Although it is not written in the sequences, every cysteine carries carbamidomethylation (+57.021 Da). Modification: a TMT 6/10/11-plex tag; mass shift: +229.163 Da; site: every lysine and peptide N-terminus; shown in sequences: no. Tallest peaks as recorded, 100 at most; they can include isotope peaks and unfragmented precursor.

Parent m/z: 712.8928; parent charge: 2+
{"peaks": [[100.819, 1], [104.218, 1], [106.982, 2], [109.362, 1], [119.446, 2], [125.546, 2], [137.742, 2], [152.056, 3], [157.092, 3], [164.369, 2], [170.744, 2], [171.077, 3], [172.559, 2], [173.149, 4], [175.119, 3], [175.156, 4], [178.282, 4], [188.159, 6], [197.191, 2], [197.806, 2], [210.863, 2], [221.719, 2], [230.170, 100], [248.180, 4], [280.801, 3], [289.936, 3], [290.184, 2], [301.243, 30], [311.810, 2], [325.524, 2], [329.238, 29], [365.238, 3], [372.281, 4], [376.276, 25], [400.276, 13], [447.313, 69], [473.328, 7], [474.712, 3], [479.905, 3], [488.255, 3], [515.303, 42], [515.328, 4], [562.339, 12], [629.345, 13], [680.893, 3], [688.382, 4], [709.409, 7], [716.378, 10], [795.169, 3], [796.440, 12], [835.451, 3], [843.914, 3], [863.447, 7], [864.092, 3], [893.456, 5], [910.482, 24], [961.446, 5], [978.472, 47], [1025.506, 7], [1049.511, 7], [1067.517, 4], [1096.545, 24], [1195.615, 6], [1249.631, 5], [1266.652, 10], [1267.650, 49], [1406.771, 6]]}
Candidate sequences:
1. VADNSFDAK (prob. 0.99)
Mass error: -0.2 ppm | Bonds covered: 8 of 8 | Measured neutral mass: 1423.771 Da
What each peak is: 230.170 -> tag ion, 301.243 -> a1, 329.238 -> b1, 372.281 -> a2, 376.276 -> y1, 400.276 -> b2, 447.313 -> y2, 515.303 -> b3, 562.339 -> y3, 629.345 -> b4, 688.382 -> a5, 709.409 -> y4, 716.378 -> b5, 796.440 -> y5, 835.451 -> a6, 863.447 -> b6, 893.456 -> y6-NH3, 910.482 -> y6, 961.446 -> b7-NH3, 978.472 -> b7, 1025.506 -> y7, 1049.511 -> b8, 1096.545 -> y8

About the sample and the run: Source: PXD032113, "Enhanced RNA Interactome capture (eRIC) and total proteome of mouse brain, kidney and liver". Sample origin: Mus musculus. Organ cryosections UV-crosslinked (254 nm) or not, lysed, poly(A) RNPs captured on LNA2.T beads and RNase-eluted; SP3 digestion, TMT10plex labelling, high-pH fractionation; nano-LC C18 on Orbitrap Fusion Lumos, positive DDA. Sample details: strain: C57BL/6J; genotype: wild type. Proteolysis: trypsin. The data come from Orbitrap Fusion Lumos.